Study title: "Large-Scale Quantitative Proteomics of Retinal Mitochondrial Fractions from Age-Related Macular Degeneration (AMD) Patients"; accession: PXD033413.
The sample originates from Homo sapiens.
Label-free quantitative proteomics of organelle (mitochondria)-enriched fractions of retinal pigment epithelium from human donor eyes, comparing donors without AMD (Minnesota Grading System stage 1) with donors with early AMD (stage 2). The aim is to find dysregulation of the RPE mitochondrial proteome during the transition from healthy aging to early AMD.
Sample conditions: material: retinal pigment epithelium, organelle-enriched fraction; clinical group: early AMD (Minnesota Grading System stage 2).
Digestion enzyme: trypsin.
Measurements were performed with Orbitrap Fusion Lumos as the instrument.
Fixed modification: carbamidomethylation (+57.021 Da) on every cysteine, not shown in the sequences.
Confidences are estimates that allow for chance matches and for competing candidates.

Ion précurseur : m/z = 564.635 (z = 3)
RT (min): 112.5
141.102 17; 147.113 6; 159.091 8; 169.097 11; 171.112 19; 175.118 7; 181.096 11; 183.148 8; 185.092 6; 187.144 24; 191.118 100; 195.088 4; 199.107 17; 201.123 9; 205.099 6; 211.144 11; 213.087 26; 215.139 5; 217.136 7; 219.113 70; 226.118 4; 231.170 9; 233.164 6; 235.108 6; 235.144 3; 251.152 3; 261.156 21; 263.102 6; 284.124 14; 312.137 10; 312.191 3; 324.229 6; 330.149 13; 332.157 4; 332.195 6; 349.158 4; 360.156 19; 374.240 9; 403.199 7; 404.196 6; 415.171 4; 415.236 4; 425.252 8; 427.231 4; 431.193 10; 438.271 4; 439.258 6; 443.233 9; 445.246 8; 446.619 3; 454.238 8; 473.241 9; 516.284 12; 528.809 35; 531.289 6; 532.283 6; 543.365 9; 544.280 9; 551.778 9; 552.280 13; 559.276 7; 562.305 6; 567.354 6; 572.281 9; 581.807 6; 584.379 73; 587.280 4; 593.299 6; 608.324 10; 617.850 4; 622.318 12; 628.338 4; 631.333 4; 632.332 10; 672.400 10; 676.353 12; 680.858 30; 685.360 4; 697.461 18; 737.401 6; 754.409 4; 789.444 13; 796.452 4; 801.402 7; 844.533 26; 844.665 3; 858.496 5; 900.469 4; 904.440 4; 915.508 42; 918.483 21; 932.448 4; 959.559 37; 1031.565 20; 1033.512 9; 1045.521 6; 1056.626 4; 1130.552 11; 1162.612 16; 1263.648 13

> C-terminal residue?
Valine, written V.

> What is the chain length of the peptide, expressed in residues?
The peptide has 15 residues.

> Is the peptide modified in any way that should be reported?
Negative.

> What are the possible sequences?
AFLPTMLEINHGHIV (0.99)

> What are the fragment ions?
231.170 [y2] | 425.252 [y4] | 562.305 [y5] | 676.353 [y6] | 789.444 [y7] | 918.483 [y8] | 1031.565 [y9] | 516.284 [y9(2+)] | 1162.612 [y10] | 581.807 [y10(2+)] | 1263.648 [y11] | 632.332 [y11(2+)] | 680.858 [y12(2+)] | 454.238 [y12(3+)] | 737.401 [y13(2+)] | 219.113 [b2] | 332.195 [b3] | 900.469 [y8-18] | 191.118 [a2] | 312.137 [int PTM-18] | 312.191 [int LPT] | 330.149 [int PTM] | 443.233 [int LPTM] | 685.360 [int PTMLEI]